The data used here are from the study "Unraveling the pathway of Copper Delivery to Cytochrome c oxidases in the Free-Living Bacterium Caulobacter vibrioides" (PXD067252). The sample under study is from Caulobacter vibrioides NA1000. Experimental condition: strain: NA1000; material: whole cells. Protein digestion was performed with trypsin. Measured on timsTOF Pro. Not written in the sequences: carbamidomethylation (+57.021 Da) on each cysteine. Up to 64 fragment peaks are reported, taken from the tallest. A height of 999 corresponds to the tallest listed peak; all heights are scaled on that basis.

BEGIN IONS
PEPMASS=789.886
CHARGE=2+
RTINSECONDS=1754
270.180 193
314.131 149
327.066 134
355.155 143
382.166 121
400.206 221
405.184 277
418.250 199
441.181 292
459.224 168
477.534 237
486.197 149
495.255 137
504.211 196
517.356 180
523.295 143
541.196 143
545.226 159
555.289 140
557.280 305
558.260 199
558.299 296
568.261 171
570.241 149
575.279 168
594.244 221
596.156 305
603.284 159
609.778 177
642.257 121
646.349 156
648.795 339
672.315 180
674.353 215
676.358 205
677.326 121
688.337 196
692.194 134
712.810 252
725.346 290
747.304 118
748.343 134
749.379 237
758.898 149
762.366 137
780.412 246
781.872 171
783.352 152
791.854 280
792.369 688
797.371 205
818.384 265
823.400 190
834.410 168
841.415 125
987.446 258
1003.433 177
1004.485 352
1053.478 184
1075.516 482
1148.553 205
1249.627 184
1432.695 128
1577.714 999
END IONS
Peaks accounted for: y11 1075.516, y10 1004.485, b5-H2O 557.280, b3 405.184, y8 818.384, y10-NH3 987.446, b6 674.353, b5-NH3 558.260, b5 575.279, y5-CH4SO 555.289, y14-H2O 1432.695, y9-CH4SO 841.415
Call: QEFVAVSAAGM(+15.99)APER
Reliability: probable, 90%
Modified residues: oxidation on M11; Calculated monoisotopic mass: 1577.7508 Da; Backbone bonds with an ion: 5 of 14; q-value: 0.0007; Protein's organism: Caulobacter vibrioides; Residues whose order the peaks leave open: Q1-F3, A8-R15